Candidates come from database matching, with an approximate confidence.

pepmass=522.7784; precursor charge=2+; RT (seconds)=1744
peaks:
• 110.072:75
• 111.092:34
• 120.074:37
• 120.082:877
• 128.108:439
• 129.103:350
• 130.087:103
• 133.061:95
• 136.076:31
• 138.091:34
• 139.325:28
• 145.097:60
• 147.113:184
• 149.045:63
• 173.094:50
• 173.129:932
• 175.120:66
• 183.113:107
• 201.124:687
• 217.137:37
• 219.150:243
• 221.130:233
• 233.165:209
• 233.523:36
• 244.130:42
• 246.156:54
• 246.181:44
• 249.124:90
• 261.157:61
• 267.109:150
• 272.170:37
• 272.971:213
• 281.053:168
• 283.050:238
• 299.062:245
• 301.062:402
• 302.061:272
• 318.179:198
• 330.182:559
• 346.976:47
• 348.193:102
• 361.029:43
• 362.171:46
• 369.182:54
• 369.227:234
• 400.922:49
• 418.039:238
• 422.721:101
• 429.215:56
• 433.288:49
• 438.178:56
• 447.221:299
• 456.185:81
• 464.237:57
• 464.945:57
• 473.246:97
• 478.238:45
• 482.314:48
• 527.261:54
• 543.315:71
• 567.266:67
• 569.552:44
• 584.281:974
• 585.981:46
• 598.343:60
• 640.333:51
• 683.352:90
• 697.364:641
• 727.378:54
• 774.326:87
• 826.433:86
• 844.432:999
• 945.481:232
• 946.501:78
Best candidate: VTFIHEGNK (confident)
Calculated monoisotopic mass: 1043.5400 Da
Share of listed intensity explained: 65%
Cleavages seen: 8 of 8
Neutral mass: 1043.542 Da
Residues whose order the peaks leave open: none
Ions assigned: 110.07 Imm-H, 120.08 Imm-F, 129.10 y1-H2O, 130.09 y1-NH3, 147.11 y1, 173.13 a2, 183.11 b2-H2O, 201.12 b2, 221.13 int. TF-CO, 244.13 y2-NH3, 249.12 int. TF, 261.16 y2, 267.11 int. HE, 318.18 y3, 330.18 b3-H2O, 348.19 b3, 422.72 y7(2+), 429.22 y4-H2O, 438.18 int. HEGN, 447.22 y4, 464.24 y8-H2O(2+), 473.25 y8(2+), 527.26 int. FIHE, 584.28 y5, 598.34 b5, 697.36 y6, 727.38 b6, 826.43 y7-H2O, 844.43 y7, 945.48 y8

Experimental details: This sample is of Homo sapiens origin. Fragmentation method: HCD.